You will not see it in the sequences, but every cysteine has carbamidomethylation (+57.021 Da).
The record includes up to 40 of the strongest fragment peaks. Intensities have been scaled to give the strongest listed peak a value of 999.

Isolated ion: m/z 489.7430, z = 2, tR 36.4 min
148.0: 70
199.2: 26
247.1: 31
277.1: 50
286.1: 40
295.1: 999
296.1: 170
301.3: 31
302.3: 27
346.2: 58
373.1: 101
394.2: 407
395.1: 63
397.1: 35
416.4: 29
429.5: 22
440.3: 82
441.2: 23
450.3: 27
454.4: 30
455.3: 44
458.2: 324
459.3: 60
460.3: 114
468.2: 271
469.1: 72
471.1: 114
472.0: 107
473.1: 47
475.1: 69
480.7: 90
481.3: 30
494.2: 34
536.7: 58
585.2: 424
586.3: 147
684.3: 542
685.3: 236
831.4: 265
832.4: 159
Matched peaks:
y1 +E: 148.0
y2 +F: 295.1
y3 +V: 394.2
b4: 373.1
b6 +IV: 585.2
b7 +V: 684.3
b8 +F: 831.4
y2-H2O: 277.1
y4-H2O: 475.1
b5-H2O: 468.2
a5: 458.2
precursor-H2O 2+: 480.7
y3 M+1: 395.1
b6 M+1: 586.3
b7 M+1: 685.3
b8 M+1: 832.4
Candidate: N(+0.98)GEAIVVFE
ID confidence: fairly confident
Close rivals: nothing close
Mods: deamidation on N1 | Chemical formula: C44H67N9O16 | Calculated mass: 977.4706 Da | Share of listed intensity explained: 76% | Cleavages seen: 4 of 8 | Precursor neutral mass: 977.471 Da

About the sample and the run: The sample originates from Eubacterium limosum. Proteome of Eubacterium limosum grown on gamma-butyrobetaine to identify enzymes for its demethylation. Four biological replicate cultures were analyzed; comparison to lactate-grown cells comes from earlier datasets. Recorded for this sample: strain: ATCC 8486; genome: CP019962.1; material: cells; treatment: gamma-butyrobetaine as growth substrate; dose: 50 mM; medium: defined anaerobic low salt medium. The peptides come from proteins digested with trypsin. Acquisition was done on Orbitrap Fusion. Low-resolution MS/MS; allow 0.5 m/z on fragment masses.